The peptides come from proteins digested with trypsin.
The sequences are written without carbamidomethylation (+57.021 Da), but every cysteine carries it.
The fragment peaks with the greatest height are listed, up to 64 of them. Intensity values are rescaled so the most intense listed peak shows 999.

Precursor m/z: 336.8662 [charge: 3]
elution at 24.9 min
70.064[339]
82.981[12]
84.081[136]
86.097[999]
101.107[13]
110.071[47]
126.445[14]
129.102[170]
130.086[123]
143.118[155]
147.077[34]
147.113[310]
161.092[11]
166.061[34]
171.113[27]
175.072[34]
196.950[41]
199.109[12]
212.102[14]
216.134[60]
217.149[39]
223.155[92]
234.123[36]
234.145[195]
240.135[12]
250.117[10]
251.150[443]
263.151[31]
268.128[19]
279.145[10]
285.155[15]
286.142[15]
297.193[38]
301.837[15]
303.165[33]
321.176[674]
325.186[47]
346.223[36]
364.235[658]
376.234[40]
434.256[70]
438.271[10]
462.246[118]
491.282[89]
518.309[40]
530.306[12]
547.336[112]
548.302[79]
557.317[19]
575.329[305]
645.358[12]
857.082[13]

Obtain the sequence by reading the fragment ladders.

The neutral mass of the precursor (m/z 336.8662, 3+) is 1007.577 Da.

We read the y series from the C-terminus, starting from water plus a proton (19.018):
y1 147.113: +128.095 = K
y2 234.145: +87.032 = S
y3 321.176: +87.031 = S
y4 434.256: +113.080 = L/I
y5 491.282: +57.026 = G
y6 548.302: +57.020 = G
y7 645.358: +97.056 = P
MH+ - last y ion: 363.23 = an unread stretch

b ions, from the N-terminus, starting at a proton (1.007):
b2 251.150: +250.143 = tentatively H + L/I, order unknown
b3 364.235: +113.085 = L/I
b5 518.309: +154.074 = tentatively G + P, order unknown
b6 575.329: +57.020 = G

So far the sequence reads <gap 250.143>LPGGLSSK, with masses in place of the unread parts. Mass does not tell L from I, so L stands for either.

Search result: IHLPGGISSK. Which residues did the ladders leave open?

The gap of 250.143 is IH, calculated 250.143.
Its calculated mass is 1007.576 Da, and the precursor gives 1007.577.

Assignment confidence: 99%
Assigned peaks: imm(P) 70.064, imm(K-NH3) 84.081, imm(L/I) 86.097, imm(K) 101.107, imm(H) 110.071, y1-H2O 129.102, y1-NH3 130.086, GI-CO internal 143.118, SS-CO internal 147.077, y1 147.113, y3++ 161.092, GI internal 171.113, SS internal 175.072, PGG internal 212.102, y2-H2O 216.134, a2 223.155, y2 234.145, b2 251.150, y3-H2O 303.165, y3 321.176, LPGG internal 325.186, b3-H2O 346.223, b3 364.235, y4 434.256, y5 491.282, b5 518.309, a6 547.336, y6 548.302, b6-H2O 557.317, b6 575.329, y7 645.358